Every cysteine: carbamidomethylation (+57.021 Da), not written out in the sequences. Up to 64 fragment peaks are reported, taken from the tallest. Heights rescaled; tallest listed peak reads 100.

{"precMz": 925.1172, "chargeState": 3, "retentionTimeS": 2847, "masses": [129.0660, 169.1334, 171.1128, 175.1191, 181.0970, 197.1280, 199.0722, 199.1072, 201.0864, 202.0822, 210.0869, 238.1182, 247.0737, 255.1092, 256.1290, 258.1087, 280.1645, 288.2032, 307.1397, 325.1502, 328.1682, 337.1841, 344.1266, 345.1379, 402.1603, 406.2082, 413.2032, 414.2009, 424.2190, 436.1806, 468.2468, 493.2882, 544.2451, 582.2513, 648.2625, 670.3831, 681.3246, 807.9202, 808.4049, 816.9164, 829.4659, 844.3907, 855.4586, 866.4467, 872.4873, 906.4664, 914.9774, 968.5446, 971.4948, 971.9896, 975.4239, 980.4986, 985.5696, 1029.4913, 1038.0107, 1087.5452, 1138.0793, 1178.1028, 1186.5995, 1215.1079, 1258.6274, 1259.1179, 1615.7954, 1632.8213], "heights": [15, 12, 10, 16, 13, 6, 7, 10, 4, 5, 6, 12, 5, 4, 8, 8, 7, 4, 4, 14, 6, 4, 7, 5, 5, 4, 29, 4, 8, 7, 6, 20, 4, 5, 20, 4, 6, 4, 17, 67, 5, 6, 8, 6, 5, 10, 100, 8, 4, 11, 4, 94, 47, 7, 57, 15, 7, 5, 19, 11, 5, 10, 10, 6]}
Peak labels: 129.0660 b2 | 169.1334 internal PV-CO | 171.1128 internal IG | 175.1191 y1 | 181.0970 internal PT-H2O | 197.1280 internal PV | 199.1072 internal PT | 201.0864 internal AE | 238.1182 internal GPT-H2O | 247.0737 internal DM | 256.1290 internal GPT | 258.1087 b3 | 288.2032 y2 | 328.1682 internal MPV | 344.1266 internal DMP | 345.1379 b4 | 402.1603 b5 | 413.2032 internal PTVD | 414.2009 internal DIGQ | 436.1806 internal SSFN | 468.2468 internal PVPSS | 493.2882 y8²⁺ | 544.2451 internal PTVDM | 582.2513 b7-H2O | 648.2625 internal PSSFND | 670.3831 y5-NH3 | 681.3246 b8-H2O | 808.4049 y14-NH3²⁺ | 816.9164 y14²⁺ | 855.4586 y7-NH3 | 866.4467 y15²⁺ | 872.4873 y7 | 906.4664 y16-NH3²⁺ | 914.9774 y16²⁺ | 968.5446 y8-NH3 | 971.4948 y17-H2O²⁺ | 971.9896 y17-NH3²⁺ | 980.4986 y17²⁺ | 985.5696 y8 | 1029.4913 y18-NH3²⁺ | 1038.0107 y18²⁺ | 1087.5452 y19²⁺ | 1138.0793 y20²⁺ | 1186.5995 y21²⁺ | 1215.1079 y22²⁺ | 1258.6274 y23²⁺ | 1615.7954 y14-NH3 | 1632.8213 y14
Interpretation: GAESGPTVDMPVPSSFNDIGQGWRLR - 99%
Modifications: none | Molecular formula: C120H185N35O39S | Cleavages seen: 15 of 25 | Stretches of unproven order: G1-A2, P13-D18, G20-R24

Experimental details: Conditions of this sample: run type: standard. For these spectra the fragmentation method was HCD. Sample: chemically synthesised peptides.